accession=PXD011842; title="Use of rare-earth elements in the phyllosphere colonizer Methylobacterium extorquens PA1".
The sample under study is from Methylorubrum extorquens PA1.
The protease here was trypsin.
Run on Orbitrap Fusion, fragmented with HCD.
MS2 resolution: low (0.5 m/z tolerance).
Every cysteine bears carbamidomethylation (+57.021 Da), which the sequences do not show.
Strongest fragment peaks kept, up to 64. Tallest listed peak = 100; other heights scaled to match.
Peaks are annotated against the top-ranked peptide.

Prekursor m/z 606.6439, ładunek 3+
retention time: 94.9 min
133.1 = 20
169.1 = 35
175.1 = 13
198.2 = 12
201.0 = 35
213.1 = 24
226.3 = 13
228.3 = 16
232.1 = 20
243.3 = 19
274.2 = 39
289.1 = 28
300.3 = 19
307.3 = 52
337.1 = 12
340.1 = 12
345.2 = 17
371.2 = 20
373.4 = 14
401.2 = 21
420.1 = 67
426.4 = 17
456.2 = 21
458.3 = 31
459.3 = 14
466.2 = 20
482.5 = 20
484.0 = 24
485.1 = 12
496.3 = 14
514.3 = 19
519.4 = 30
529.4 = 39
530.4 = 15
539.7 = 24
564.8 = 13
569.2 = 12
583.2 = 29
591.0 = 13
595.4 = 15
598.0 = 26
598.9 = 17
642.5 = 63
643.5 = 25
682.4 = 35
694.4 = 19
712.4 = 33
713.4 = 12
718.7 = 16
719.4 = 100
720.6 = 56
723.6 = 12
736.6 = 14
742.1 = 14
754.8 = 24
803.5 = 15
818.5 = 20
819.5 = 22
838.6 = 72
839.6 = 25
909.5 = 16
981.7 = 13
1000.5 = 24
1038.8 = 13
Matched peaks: 719.4 y6+, 307.3 y2+, 712.4 b7+, 519.4 y4+, 598.0 b12-H2O++, 1000.5 b10+, 818.5 y7+, 371.2 b4+, 694.4 b7-H2O+, 713.4 b7+ M+1
Rank 1: GPDTIEVAGCVLSVLCK (almost certain, 99%)
Mods: only the fixed ones
Theoretical neutral mass: 1816.9063 Da
Error: +2.0 ppm
Neutral mass: 1816.910 Da
Order not shown by the fragments: G1-T4, I5-V7, A8-C10, L12-S13, V14-L15, C16-K17